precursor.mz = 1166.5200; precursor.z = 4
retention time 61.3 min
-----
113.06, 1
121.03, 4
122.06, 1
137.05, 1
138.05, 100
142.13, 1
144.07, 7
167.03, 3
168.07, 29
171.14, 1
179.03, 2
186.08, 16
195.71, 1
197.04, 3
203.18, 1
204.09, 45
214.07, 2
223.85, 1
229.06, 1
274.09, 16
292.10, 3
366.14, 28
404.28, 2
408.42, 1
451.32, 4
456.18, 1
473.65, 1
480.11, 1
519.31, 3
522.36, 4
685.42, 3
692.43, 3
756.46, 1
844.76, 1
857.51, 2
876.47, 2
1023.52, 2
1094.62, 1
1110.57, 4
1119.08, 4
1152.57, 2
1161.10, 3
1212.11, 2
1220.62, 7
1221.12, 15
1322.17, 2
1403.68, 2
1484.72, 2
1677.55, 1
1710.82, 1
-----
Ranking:
1. [TMTpro]-VDLEDFENNTAYAK[TMTpro] plus an N-glycan near 2426 Da; its composition is open (confidence 0.90)
Neutral mass: 4662.051 Da
Annotation: 138.05 -> HexNAc fragment, 144.07 -> HexNAc fragment, 168.07 -> HexNAc-2H2O, 186.08 -> HexNAc-H2O, 204.09 -> HexNAc, 366.14 -> HexHexNAc, 404.28 -> b1, 451.32 -> y1, 519.31 -> b2, 522.36 -> y2, 685.42 -> y3, 756.46 -> y4, 857.51 -> y5, 876.47 -> b5, 1023.52 -> b6, 1119.08 -> Y0(2+), 1152.57 -> b7, 1220.62 -> Y1(2+), 1221.12 -> Y1(2+)+i, 1322.17 -> Y2(2+)

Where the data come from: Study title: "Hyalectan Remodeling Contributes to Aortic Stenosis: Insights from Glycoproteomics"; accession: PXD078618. Taxonomy: Homo sapiens. The protein sample was treated with trypsin for digestion. The peptide ions were fragmented by HCD; the mass spectrometer was Orbitrap Ascend.